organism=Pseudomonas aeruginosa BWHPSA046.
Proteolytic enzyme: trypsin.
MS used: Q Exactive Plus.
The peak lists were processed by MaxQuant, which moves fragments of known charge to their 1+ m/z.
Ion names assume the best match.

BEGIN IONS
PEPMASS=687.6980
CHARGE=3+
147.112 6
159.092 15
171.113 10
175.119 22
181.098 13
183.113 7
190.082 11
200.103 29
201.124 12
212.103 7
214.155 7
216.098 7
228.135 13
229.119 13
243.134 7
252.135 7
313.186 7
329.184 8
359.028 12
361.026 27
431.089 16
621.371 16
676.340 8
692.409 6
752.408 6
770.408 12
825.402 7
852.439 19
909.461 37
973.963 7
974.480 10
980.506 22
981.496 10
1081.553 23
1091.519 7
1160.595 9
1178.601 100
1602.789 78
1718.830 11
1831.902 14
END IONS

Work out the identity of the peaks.
175.12	y1
621.37	y5
692.41	y6
852.44	y7
909.46	y8
1178.60	y11
200.10	b2
313.19	b3
770.41	b8
1160.60	y11-H2O
171.11	LG internal
183.11	IS-H2O internal
201.12	IS internal
216.10	GAS internal
243.13	EI internal
329.18	LGAS internal

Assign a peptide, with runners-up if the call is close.
AQLGASEILPTAGC[Carbamidomethyl]AFISVR (confidence 99%)

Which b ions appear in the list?
b2, b3 and b8.

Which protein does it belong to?
Carbamoyl phosphate synthase large chain (carB, P38100), residues 930 to 949.